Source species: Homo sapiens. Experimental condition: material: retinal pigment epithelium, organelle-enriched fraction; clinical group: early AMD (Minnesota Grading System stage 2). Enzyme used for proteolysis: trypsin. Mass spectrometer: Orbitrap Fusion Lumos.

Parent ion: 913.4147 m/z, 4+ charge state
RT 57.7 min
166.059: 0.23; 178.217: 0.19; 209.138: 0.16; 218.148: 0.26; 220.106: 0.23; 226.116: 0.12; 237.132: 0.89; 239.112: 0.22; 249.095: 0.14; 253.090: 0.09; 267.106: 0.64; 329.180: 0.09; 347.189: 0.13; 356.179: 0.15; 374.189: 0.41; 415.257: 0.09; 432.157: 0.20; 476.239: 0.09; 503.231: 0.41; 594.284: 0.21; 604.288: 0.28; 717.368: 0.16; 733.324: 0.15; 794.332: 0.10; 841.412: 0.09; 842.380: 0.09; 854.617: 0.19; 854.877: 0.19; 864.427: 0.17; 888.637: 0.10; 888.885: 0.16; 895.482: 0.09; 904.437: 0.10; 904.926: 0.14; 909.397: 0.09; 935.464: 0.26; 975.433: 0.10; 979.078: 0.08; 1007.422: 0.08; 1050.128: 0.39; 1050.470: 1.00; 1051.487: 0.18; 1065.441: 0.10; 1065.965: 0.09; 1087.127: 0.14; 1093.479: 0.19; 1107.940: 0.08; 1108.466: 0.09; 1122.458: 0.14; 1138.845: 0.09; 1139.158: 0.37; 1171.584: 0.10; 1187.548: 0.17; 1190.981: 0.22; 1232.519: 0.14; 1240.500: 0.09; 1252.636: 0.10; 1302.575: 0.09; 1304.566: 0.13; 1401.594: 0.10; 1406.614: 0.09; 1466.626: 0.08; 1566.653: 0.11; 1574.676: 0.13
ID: VHHEPQLSDKVHN[Deamidated]DAQSFDYDHDAFLGAEEAK
Match confidence: 75%
Not ruled out: VHHEPQLSDKVHNDAQ[Deamidated]SFDYDHDAFLGAEEAK (confidence 15%)
Source protein: Calumenin (CALU, O43852) | Species: Homo sapiens | Precursor neutral mass: 3649.630 Da
Marked peaks (best match): 209.14 (a2), 218.15 (y2), 226.12 (internal PQ), 237.13 (b2), 239.11 (internal HE-CO), 249.10 (internal HE-H2O), 253.09 (internal HN[Deamidated]), 267.11 (internal HE), 329.18 (y3-H2O), 347.19 (y3), 356.18 (b3-H2O), 374.19 (b3), 503.23 (b4), 594.28 (y11++), 604.29 (y6), 717.37 (y7), 733.32 (y13++), 794.33 (y21+++), 841.41 (b7), 864.43 (y8), 888.64 (y31++++), 888.89 (y31++++ isotope), 935.46 (y9), 1007.42 (y18++), 1050.13 (y28+++), 1050.47 (y28+++ isotope), 1093.48 (b19++), 1122.46 (y20++), 1138.85 (y30+++), 1171.58 (b10), 1187.55 (y11), 1190.98 (y21++), 1232.52 (b21++), 1252.64 (b11-H2O), 1302.58 (y12), 1304.57 (y23++), 1574.68 (y28++)